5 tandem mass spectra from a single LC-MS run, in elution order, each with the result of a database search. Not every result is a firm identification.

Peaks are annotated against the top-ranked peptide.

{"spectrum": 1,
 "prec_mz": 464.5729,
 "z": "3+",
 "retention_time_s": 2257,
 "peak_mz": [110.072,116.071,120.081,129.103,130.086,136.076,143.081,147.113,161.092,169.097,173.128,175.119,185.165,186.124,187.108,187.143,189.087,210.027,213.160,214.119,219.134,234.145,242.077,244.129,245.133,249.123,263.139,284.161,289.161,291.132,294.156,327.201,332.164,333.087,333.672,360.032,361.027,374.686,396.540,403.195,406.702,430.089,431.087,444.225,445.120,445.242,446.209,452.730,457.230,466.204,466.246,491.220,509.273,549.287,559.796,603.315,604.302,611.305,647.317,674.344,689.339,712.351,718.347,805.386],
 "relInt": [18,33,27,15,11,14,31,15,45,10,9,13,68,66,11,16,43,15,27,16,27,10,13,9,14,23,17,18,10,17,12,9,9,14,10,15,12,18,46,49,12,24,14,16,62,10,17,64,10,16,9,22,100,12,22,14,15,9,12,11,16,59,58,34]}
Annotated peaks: -
Best candidate: no reliable match
Precursor neutral mass: 1390.697 Da

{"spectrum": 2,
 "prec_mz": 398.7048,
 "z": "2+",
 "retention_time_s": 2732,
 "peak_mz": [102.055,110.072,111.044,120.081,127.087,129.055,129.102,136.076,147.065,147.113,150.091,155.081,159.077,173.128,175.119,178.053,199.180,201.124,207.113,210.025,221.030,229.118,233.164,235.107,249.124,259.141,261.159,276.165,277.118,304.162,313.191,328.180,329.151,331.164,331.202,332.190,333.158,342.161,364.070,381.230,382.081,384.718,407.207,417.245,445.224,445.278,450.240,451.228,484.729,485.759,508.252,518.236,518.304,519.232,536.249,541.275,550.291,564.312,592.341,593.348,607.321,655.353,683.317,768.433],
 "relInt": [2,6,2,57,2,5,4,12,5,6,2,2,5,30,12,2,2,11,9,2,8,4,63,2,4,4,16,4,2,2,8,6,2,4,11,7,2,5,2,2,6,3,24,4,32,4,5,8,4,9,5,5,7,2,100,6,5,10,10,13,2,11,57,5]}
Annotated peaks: 536.249: b5 | 120.081: immonium F | 261.159: y2 | 592.341: y5 | 332.190: y3 | 147.113: y1 | 518.236: b5-H2O | 129.102: y1-H2O | 445.278: y4
Best candidate: GM(ox)FLANK
How sure: 0.55
Next best: none found
Precursor neutral mass: 795.395 Da

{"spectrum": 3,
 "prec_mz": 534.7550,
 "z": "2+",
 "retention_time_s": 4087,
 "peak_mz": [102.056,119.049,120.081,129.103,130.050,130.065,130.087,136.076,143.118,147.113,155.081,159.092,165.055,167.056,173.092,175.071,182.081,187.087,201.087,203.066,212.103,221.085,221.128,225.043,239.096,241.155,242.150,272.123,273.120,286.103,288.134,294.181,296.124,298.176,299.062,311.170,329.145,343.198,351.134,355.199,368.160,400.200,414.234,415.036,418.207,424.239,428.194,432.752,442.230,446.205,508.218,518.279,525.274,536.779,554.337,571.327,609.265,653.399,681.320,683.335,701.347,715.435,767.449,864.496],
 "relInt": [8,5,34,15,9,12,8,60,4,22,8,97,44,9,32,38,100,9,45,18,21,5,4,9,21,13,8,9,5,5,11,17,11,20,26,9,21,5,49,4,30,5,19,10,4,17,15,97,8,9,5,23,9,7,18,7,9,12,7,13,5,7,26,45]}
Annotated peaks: 120.081: immonium F | 173.092: b2 | 147.113: y1 | 294.181: y2 | 129.103: y1-H2O | 130.087: y1-NH3 | 102.056: immonium E | 155.081: b2-H2O
Best candidate: TAEDMNLFK
How sure: 0.45
Next best: none found
Precursor neutral mass: 1067.495 Da
Apparently also in the isolation window: DSPNVFLFK (2+, m/z 533.78): 203.066: b2 | 554.337: y4 | 653.399: y5 | 767.449: y6 | 864.496: y7

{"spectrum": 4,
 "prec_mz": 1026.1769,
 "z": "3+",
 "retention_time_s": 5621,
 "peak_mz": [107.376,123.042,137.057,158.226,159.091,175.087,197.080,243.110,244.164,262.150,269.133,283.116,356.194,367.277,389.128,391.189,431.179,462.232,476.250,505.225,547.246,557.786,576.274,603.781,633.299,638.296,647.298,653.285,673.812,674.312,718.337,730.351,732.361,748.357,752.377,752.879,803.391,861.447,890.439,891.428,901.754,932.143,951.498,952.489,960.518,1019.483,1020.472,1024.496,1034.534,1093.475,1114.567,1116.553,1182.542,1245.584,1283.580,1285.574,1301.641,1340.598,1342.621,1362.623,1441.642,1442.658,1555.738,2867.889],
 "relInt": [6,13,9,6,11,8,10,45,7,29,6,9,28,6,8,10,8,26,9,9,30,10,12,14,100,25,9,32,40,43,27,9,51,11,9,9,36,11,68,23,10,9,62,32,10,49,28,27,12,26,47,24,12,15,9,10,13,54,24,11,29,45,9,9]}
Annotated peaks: -
Best candidate: no peptide assigned
Precursor neutral mass: 3075.509 Da

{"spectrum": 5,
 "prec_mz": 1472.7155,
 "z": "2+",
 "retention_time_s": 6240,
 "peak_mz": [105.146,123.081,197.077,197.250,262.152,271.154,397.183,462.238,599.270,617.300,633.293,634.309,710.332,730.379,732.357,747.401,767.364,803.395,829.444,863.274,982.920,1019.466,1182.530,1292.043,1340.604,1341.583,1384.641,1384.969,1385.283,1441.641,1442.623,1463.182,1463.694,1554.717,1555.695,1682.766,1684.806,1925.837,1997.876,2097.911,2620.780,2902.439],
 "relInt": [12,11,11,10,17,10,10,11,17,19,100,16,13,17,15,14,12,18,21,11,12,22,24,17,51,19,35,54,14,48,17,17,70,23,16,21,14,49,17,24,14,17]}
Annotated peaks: -
Best candidate: no peptide assigned
Precursor neutral mass: 2943.416 Da

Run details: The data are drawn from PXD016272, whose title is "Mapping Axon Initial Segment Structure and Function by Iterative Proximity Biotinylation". This one is from Rattus norvegicus. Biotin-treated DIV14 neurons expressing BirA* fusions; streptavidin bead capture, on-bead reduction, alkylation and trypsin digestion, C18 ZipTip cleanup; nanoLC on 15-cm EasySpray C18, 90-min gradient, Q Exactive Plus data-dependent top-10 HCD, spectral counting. Experimental condition: strain: Sprague-Dawley; material: primary hippocampal neurons; extract: streptavidin pull-down of biotinylated proteins. Proteins were subjected to digestion with trypsin. The experiment used HCD for fragmentation.